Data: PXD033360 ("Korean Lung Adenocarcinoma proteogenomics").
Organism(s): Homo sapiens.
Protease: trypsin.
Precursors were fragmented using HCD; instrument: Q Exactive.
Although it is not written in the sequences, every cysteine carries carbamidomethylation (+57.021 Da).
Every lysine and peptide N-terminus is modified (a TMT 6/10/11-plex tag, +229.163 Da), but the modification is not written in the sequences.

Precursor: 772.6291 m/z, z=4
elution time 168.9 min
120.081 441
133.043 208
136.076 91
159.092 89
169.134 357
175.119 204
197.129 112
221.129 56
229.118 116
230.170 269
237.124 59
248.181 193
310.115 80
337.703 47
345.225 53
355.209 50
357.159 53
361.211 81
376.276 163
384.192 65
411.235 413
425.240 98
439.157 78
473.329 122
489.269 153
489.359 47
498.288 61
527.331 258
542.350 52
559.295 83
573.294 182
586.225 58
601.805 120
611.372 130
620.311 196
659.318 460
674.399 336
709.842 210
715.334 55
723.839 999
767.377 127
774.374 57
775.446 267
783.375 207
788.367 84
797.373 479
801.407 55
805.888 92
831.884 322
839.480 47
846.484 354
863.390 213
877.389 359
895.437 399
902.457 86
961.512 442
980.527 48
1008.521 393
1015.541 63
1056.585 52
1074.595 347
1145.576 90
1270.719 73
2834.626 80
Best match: MQMFQLHGDEFCPVLDATFVM(+15.99)VAR - 0.90
Molecular formula: C134[13C]4H212N33[15N]O38S4 | Protein: Acyl-coenzyme A thioesterase 9, mitochondrial (ACOT9, Q9Y305) | Position in protein: 183-206 | Measured neutral mass: 3086.487 Da | Order taken from the database: P13-M21, V22-A23
Peak assignments:
  120.081 imm. F
  133.043 imm. C(cam)
  169.134 PV-CO internal
  175.119 y1
  197.129 PV internal
  229.118 LD internal
  230.170 whole tag
  310.115 HGD internal
  345.225 y3
  357.159 CPV internal
  361.211 b1
  425.240 PVLD internal
  439.157 HGDE internal
  489.269 b2
  527.331 y5-CH4SO
  573.294 b7(2+)
  601.805 b8(2+)
  620.311 b3
  659.318 b9(2+)
  674.399 y6-CH4SO
  723.839 b10(2+)
  767.377 b4
  774.374 y20(3+)
  775.446 y7-CH4SO
  788.367 b11-H2O(2+)
  797.373 b11(2+)
  846.484 y8-CH4SO
  877.389 b12(2+)
  895.437 b5
  961.512 y9-CH4SO
  980.527 a6
  1008.521 b6
  1074.595 y10-CH4SO
  1145.576 b7
  1270.719 y12-CH4SO